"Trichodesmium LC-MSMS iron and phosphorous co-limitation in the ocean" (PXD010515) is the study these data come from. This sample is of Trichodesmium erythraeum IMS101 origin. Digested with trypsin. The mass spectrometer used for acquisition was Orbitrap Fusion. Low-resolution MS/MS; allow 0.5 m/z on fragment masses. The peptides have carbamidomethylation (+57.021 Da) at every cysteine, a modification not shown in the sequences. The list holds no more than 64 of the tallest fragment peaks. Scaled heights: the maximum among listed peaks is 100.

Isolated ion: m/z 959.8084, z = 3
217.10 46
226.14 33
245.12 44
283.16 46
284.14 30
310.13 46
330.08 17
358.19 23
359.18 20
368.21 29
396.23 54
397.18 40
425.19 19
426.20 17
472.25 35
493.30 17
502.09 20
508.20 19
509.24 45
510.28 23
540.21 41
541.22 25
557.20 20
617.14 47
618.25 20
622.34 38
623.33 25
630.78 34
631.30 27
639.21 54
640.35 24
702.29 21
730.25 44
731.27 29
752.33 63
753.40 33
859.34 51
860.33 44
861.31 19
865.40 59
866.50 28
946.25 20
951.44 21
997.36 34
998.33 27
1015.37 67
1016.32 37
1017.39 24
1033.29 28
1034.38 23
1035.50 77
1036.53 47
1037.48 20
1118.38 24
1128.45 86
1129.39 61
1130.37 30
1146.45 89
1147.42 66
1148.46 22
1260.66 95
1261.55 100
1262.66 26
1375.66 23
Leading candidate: GCFHDLESSLPFLNPQGIIIVDDYK
Confidence: near certain
PTMs: only the fixed ones
Chemical formula: C131H197N31O40S
Explained intensity: 54%
Cleavages seen: 16 of 24
From protein: Sulfotransferase (Tery_1486, Q115Q0)
Position in protein: 395-419
Taxon: Trichodesmium erythraeum
Precursor neutral mass: 2876.403 Da
Order not shown by the fragments: G1-H4, F12-N14, P15-Q16, G17-I18, Y24-K25
Fragment ions: 310.13 = y2 | 425.19 = y3 | 502.09 = b4 | 540.21 = y4 | 617.14 = b5 | 618.25 = b5 iso1 | 622.34 = b11 2+ | 630.78 = y11 2+ | 639.21 = y5 | 640.35 = y5 iso1 | 702.29 = a6 | 730.25 = b6 | 752.33 = y6 | 753.40 = y6 iso1 | 859.34 = b7 | 865.40 = y7 | 946.25 = b8 | 1015.37 = b9-H2O | 1016.32 = b9-H2O iso1 | 1033.29 = b9 | 1034.38 = b9 iso1 | 1035.50 = y9 | 1036.53 = y9 iso1 | 1128.45 = b10-H2O | 1129.39 = b10-H2O iso1 | 1146.45 = b10 | 1147.42 = b10 iso1 | 1260.66 = y11